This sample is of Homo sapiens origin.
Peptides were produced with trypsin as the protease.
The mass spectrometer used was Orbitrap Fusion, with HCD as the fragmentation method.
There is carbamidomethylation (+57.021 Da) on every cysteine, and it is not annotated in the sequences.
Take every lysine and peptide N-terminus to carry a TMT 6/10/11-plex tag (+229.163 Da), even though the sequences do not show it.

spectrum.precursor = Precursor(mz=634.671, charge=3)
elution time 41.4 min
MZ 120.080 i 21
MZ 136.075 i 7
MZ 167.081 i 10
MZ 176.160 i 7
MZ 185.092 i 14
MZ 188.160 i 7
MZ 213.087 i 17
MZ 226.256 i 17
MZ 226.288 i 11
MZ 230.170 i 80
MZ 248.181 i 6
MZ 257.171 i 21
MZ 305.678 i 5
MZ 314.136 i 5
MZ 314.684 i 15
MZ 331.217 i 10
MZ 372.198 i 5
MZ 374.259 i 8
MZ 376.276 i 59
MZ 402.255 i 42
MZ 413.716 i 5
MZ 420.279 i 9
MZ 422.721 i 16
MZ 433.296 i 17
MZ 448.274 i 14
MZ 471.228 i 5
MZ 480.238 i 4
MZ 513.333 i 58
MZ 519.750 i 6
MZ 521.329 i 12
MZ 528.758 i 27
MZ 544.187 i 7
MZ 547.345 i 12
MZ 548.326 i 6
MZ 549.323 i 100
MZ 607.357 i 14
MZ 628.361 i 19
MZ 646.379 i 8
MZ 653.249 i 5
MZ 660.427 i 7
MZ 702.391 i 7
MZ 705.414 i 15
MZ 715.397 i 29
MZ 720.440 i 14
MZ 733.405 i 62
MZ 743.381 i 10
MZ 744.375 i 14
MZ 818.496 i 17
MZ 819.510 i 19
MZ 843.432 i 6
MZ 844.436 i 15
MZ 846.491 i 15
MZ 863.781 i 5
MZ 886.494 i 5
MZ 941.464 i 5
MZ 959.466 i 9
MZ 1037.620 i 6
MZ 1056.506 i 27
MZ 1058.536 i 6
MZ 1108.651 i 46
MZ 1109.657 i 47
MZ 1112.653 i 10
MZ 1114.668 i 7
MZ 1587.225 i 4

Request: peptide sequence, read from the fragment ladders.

Converting the precursor at m/z 634.671 (3+) to neutral mass gives 1900.991 Da.

y series from the C-terminal end, starting value H2O + H+ (19.018):
y1 376.276: +357.258 = K(+229.16)
y2 513.333: +137.057 = H
y3 628.361: +115.028 = D
y4 743.381: +115.020 = D
y5 844.436: +101.055 = T
y6 959.466: +115.030 = D
y7 1056.506: +97.040 = P
Final y -> MH+: 845.49 = a gap (residues unknown)

The b-ion series, read from the N-terminus, with a start of 1.007 (one proton):
b1 331.217: +330.210 = T with the terminal +229.16
b2 402.255: +71.038 = A
b3 549.323: +147.068 = F
b4 646.379: +97.056 = P
b5 733.405: +87.026 = S
b6 846.491: +113.086 = L/I

The matching sequence is TAFPSLPDTDDHK, which has a calculated mass of 1900.994 Da. Note that the steps do not separate L from I.

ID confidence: very high, 99%
Labelled peaks: b3 549.32, whole tag 230.17, b5 733.41, y1 376.28, y2 513.33, b2 402.26, b5-H2O 715.40, y7 2+ 528.76, y7 1056.51, immonium F 120.08, y2 2+ 257.17, y3 628.36, a6 818.50, PD internal 213.09, y5 2+ 422.72, y5 844.44, y3 2+ 314.68, a5 705.41, b6 846.49, PS internal 185.09, a3 521.33, PS-H2O internal 167.08, b1 331.22, y4 743.38, y6 959.47, a2 374.26, b4 646.38, PDTDD internal 544.19, y7-H2O 2+ 519.75, y3-H2O 2+ 305.68, y5-H2O 2+ 413.72, y6-H2O 941.46, y4 2+ 372.20, PDT internal 314.14, y6-H2O 2+ 471.23, y6 2+ 480.24